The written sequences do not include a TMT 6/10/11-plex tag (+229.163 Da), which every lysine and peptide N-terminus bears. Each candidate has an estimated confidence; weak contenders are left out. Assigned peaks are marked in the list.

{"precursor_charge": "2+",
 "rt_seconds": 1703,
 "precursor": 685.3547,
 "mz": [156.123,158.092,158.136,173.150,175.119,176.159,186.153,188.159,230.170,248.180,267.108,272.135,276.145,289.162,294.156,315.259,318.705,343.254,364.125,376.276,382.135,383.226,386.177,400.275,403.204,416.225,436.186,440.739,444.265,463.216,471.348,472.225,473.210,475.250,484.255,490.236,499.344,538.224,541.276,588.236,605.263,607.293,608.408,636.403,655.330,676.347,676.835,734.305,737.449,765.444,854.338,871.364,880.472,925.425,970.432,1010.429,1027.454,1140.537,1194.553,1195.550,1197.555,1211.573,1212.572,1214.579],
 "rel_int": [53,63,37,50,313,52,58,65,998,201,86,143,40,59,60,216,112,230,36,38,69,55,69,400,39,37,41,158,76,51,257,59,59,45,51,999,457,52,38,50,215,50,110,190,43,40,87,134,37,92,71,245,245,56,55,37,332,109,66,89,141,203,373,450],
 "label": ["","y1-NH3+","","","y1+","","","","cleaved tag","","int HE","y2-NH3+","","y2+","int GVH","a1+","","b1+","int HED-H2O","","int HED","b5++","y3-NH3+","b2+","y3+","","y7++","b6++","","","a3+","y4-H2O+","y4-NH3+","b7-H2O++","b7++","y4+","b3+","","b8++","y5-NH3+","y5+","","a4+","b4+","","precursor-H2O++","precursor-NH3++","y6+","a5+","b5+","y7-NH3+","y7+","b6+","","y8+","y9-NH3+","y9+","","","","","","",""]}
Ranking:
* LGVHEDSNNR - very strong, 99%
Molecular formula: C53[13C]4H93N18[15N]O20
Error: -0.0 ppm
Matched intensity: 74%
Backbone bonds with an ion: 9 of 9
Protein's organism: Drosophila melanogaster

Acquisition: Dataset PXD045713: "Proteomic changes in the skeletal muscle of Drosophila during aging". The biological source of the sample is Drosophila melanogaster. Sample conditions: run type: fraction series; strain: w1118; material: thorax (skeletal muscle), male; mixed conditions: age 1 week and 8 weeks; fraction: 12. Protein digestion was performed with trypsin. Instrument: Orbitrap Fusion; fragmentation: HCD.